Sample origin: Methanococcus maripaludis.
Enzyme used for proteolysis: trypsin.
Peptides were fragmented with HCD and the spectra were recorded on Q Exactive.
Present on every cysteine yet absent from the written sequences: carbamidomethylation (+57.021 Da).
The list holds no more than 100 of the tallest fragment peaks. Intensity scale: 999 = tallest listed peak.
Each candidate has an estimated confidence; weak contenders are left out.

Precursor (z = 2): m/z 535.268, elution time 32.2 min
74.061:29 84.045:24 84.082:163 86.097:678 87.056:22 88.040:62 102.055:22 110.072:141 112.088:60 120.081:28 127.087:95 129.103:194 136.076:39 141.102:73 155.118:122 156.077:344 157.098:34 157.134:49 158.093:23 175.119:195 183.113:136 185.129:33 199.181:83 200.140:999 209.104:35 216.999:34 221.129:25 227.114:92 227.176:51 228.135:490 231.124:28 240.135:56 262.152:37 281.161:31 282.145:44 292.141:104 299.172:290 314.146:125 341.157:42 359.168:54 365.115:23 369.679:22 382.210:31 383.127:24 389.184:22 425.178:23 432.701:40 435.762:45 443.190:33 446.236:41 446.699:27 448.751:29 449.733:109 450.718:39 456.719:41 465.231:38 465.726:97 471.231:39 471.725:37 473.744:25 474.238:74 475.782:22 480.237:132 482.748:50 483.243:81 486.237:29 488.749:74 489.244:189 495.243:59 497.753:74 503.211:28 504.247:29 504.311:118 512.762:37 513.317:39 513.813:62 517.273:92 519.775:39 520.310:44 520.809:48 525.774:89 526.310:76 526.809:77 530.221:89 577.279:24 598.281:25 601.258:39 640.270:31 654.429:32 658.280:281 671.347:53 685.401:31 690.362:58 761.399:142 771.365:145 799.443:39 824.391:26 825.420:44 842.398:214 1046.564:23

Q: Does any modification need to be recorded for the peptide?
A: The answer is no.

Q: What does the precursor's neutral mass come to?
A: The calculation (m/z − 1.00728) × 2 returns 1068.521 Da.

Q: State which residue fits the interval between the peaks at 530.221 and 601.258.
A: Spacing 71.037 -> alanine (A), residue mass 71.037.

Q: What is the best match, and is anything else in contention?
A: NIALGASESAH
Probability correct: 99%
Next best: n/a

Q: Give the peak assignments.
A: 84.045 [immonium E-H2O], 86.097 [immonium L/I], 87.056 [a1+], 102.055 [immonium E], 110.072 [immonium H], 156.077 [y1+], 157.134 [internal IA-CO], 185.129 [internal IA], 200.140 [a2+], 209.104 [y2-H2O+], 227.114 [y2+], 228.135 [b2+], 281.161 [b3-H2O+], 282.145 [b3-NH3+], 299.172 [b3+], 314.146 [y3+], 425.178 [y4-H2O+], 443.190 [y4+], 530.221 [y5+], 601.258 [y6+], 640.270 [y7-H2O+], 658.280 [y7+], 771.365 [y8+], 824.391 [y9-H2O+], 842.398 [y9+]